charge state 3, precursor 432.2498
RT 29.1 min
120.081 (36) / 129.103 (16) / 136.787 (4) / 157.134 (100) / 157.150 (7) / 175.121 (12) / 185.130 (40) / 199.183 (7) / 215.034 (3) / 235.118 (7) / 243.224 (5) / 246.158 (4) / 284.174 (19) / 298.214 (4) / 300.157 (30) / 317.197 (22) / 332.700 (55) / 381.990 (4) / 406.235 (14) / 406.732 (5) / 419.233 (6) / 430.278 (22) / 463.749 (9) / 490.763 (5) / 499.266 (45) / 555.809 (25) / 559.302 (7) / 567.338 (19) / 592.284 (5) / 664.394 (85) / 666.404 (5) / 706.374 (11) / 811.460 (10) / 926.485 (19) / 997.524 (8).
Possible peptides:
1. ALLADFPHLAAR (confidence 0.99)
Modified residues: none
Chemical formula: C60H95N17O15
Theoretical neutral mass: 1293.7194 Da
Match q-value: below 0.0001
Protein: Methyltransferase type 11 domain-containing protein (C3Y92_20295, A0A4P6HSC7)
Order not fixed by the main ion series: A1-L2
Matched peaks:
175.121  y1
246.158  y2
317.197  y3
430.278  y4
567.338  y5
284.174  y5++
664.394  y6
332.700  y6++
811.460  y7
406.235  y7++
926.485  y8
463.749  y8++
997.524  y9
499.266  y9++
555.809  y10++
185.130  b2
298.214  b3
157.134  a2
235.118  int PH
300.157  int LAD
120.081  imm F

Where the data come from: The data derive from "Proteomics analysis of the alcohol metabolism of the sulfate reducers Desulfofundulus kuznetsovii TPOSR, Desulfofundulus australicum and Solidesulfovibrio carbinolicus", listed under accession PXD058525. Conditions of this sample: material: cells; genotype: wild type; treatment: electron donor: ethanol; dose: 20 mM; medium: sulfate basal medium with cobalt and vitamin B12; time: mid-exponential phase. Protease for the digest: trypsin. Acquired on Orbitrap Exploris 480 with HCD.